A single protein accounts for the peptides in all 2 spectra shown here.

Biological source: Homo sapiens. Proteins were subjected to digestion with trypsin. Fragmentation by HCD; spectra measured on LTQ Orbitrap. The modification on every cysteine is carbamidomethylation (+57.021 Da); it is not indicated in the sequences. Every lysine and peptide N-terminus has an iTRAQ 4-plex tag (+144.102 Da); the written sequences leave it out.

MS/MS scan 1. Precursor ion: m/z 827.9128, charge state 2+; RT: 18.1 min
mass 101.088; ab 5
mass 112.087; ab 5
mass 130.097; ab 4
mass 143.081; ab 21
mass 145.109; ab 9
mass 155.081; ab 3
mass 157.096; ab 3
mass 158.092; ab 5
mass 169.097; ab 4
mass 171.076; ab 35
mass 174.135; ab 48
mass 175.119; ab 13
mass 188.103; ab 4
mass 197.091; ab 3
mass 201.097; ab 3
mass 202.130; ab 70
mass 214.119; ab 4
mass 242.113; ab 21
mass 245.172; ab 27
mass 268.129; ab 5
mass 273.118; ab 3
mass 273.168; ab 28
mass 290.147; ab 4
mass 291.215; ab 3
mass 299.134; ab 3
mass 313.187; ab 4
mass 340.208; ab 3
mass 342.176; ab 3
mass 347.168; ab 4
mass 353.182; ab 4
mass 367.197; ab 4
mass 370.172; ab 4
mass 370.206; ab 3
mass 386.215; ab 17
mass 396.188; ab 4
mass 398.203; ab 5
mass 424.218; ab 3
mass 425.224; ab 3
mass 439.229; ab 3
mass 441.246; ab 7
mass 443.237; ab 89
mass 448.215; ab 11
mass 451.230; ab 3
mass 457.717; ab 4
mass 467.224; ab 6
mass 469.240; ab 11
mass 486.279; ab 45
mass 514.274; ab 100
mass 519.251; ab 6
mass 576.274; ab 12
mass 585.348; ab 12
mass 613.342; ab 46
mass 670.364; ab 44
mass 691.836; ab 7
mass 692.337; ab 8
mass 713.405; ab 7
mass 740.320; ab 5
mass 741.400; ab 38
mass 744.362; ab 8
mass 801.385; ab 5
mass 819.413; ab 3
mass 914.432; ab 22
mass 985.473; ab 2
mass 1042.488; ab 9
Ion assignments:
y1	175.119
y2	290.147
y3	347.168
y4	448.215
y5	519.251
y6	576.274
y8	744.362
y9	801.385
y10	914.432
y10^2	457.717
y11	985.473
y12	1042.488
y16^2	691.836
b1	202.130
b2	273.168
b3	386.215
b4	443.237
b5	514.274
b6	613.342
b7	670.364
b8	741.400
y1-NH3	158.092
y2-NH3	273.118
b4-H2O	425.224
a1	174.135
a2	245.172
a5	486.279
a6	585.348
a8	713.405
internal P[+15.9949]G-CO	143.081
internal GP	155.081
internal VG	157.096
internal PA	169.097
internal P[+15.9949]G	171.076
internal AP[+15.9949]G	242.113
internal P[+15.9949]GP	268.129
internal GAP[+15.9949]G	299.134
internal P[+15.9949]GPAG	396.188
internal P[+15.9949]GAVG	398.203
internal P[+15.9949]GPAGA	467.224
internal P[+15.9949]GAVGA	469.240
imm. R-NH3	112.087
intact tag	145.109
y16^2 M+1	692.337
Suggested sequence: GAP[+15.9949]GAVGAP[+15.9949]GPAGATGDR 90%

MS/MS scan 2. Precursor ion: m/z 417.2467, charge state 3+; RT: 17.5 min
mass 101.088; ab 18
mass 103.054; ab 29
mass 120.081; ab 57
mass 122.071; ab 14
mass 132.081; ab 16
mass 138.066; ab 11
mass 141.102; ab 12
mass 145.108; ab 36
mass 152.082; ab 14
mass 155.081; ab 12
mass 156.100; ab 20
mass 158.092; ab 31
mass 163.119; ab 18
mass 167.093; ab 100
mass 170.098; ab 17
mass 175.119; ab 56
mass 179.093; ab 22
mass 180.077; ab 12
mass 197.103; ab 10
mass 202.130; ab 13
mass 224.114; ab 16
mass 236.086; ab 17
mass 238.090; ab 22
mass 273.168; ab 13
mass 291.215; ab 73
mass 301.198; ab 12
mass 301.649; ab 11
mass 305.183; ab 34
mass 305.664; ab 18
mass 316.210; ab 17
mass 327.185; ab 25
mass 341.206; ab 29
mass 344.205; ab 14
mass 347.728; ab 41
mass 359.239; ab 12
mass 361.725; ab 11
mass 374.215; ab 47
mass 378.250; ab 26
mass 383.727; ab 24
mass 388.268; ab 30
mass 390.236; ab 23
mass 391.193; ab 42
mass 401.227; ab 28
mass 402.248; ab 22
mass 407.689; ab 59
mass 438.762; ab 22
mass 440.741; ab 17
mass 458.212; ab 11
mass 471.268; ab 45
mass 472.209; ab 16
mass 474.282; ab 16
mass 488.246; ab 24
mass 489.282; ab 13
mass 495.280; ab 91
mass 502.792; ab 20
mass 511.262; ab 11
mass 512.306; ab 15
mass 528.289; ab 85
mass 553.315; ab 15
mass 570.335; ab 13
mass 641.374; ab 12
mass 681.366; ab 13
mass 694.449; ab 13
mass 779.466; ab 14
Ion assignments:
y1	175.119
y4	374.215
y5	471.268
y6	528.289
y7	641.374
b1	202.130
b4	512.306
b5^2	305.183
b6^2	361.725
b7	779.466
b7^2	390.236
b8^2	438.762
b9^2	474.282
b10^2	502.792
y1-NH3	158.092
y6-NH3	511.262
b2-NH3	341.206
b4-NH3	495.280
intact tag	145.108
Suggested sequence: GRPGPIGPAGAR 99%

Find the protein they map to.
Collagen alpha-2(I) chain (COL1A2, P08123).

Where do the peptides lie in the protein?
GRPGPIGPAGAR (475-486), GAPGAVGAPGPAGATGDR (676-693).

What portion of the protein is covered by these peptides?
30 of 1366 residues (2%).